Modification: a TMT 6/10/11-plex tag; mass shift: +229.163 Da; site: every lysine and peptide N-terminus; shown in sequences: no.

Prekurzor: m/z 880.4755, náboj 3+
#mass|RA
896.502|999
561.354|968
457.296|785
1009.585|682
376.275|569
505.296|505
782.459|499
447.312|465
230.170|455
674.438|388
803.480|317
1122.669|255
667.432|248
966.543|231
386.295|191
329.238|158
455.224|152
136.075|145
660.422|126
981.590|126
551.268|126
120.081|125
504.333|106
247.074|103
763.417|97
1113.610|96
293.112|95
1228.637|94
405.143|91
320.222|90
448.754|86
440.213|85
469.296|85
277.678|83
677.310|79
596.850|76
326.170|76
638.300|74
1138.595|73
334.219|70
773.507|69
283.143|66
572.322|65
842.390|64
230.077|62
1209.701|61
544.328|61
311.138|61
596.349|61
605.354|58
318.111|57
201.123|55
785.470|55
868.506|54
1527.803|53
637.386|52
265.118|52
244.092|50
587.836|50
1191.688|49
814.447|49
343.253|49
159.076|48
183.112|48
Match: VQPLDNLISAMDFYELNAK, almost certain, 99%
Modifications: only the fixed ones; Molecular formula: C114[13C]8H193N25[15N]2O35S; Calculated mass: 2638.4082 Da; Measured neutral mass: 2638.405 Da
Annotation:
896.502,b6
561.354,y3
457.296,b2
1009.585,b7
376.275,y1
782.459,b5
447.312,y2
230.170,cleaved tag
674.438,y4
803.480,y5
1122.669,b8
667.432,b4
966.543,y6
329.238,b1
136.075,immonium Y
981.590,a7
120.081,immonium F
247.074,MD internal
1113.610,y7
293.112,YE internal
1228.637,y8
405.143,SAMD internal
440.213,PLDN internal
326.170,PLD internal
283.143,FY-CO internal
230.077,DN internal
1209.701,b9
544.328,y3-NH3
311.138,FY internal
318.111,AMD internal
201.123,IS internal
785.470,y5-H2O
868.506,a6
265.118,YE-CO internal
1191.688,b9-H2O
159.076,SA internal
183.112,IS-H2O internal

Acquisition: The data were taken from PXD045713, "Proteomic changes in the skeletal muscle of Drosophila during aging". The sample was obtained from Drosophila melanogaster. Sample details: run type: fraction series; strain: w1118; material: thorax (skeletal muscle), male; mixed conditions: age 1 week and 8 weeks; fraction: 2. Protease: trypsin. The fragmentation method was HCD, and the measurements were made on Orbitrap Fusion.